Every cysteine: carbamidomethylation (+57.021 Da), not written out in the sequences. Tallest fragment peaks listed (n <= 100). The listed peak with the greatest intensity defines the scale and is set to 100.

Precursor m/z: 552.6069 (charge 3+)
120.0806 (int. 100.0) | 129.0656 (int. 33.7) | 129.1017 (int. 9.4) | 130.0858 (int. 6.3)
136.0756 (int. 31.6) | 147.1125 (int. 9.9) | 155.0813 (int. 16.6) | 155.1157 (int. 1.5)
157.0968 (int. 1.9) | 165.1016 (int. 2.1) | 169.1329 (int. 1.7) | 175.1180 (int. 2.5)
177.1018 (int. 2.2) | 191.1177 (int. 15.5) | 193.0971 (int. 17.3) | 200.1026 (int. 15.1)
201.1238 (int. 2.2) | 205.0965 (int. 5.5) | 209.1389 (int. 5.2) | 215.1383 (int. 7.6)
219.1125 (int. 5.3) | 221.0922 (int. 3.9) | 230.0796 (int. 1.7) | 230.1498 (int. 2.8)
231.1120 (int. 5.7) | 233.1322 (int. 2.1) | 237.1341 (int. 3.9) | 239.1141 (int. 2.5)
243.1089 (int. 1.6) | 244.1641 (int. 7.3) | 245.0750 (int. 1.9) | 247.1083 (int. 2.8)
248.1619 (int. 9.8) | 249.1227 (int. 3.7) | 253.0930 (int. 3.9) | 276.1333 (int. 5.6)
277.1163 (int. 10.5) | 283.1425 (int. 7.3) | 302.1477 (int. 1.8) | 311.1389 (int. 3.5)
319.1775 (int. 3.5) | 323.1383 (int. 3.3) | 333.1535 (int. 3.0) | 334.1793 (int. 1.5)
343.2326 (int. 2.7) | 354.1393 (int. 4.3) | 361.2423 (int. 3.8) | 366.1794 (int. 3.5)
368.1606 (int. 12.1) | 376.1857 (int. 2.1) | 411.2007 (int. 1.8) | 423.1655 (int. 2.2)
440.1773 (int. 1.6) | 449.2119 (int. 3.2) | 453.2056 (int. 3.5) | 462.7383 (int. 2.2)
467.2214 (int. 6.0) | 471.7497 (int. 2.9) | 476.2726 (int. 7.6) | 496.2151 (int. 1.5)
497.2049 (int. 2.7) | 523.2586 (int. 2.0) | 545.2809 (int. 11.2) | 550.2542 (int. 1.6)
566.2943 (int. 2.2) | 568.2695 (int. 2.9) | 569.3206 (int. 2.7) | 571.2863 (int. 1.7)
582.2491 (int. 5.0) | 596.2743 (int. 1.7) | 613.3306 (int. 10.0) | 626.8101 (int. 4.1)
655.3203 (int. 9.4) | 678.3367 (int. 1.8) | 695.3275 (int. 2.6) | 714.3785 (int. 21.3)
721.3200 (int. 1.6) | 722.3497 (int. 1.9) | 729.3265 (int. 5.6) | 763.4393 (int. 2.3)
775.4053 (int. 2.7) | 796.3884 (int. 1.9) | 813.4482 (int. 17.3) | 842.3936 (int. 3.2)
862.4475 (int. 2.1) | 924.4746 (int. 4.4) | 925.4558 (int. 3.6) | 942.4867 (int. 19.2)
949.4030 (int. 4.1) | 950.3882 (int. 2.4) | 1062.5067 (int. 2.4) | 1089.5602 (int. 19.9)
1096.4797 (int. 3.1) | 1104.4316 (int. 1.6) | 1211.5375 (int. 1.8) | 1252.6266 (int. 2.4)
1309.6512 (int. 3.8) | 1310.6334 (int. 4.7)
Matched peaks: {"Imm-F": 120.0806, "b2": 129.0656, "y1-H2O": 129.1017, "y1-NH3": 130.0858, "Imm-Y": 136.0756, "y1": 147.1125, "internal FG-CO": 177.1018, "internal AF-CO": 191.1177, "internal GY-CO": 193.0971, "b3": 200.1026, "internal VT": 201.1238, "internal FG": 205.0965, "internal IT": 215.1383, "internal AF": 219.1125, "internal GY": 221.0922, "y2-H2O": 230.1498, "internal TH": 239.1141, "y2": 248.1619, "internal FE-CO": 249.1227, "internal HD": 253.0930, "internal GAF": 276.1333, "internal FE": 277.1163, "internal YF-CO": 283.1425, "internal YF": 311.1389, "internal GAFG": 333.1535, "y3-H2O": 343.2326, "internal THD": 354.1393, "y3": 361.2423, "internal HDI": 366.1794, "internal FGY": 368.1606, "internal FEV": 376.1857, "y8-H2O^2": 462.7383, "internal EVTH": 467.2214, "y8^2": 471.7497, "y4": 476.2726, "internal GYFE": 497.2049, "y9^2": 545.2809, "y5": 613.3306, "y10^2": 626.8101, "y11^2": 655.3203, "y6": 714.3785, "y7": 813.4482, "y8-H2O": 924.4746, "y8-NH3": 925.4558, "y8": 942.4867, "y9": 1089.5602, "y10": 1252.6266, "y11": 1309.6512}
Proposed peptide: AGAFGYFEVTHDITK - near certain
Modifications: none; Molecular formula: C77H110N18O23; Theoretical neutral mass: 1654.7991 Da; Termini: one end was not made by the enzyme; Residues the ladder does not order: A1-G2

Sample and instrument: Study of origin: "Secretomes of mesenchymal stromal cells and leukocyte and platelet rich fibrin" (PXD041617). Organism of origin: Homo sapiens. Experimental condition: material: L-PRF conditioned medium; extract: conditioned medium, 3 kDa ultrafiltration. Peptides were produced with trypsin as the protease. Acquired on LTQ Orbitrap Elite with HCD.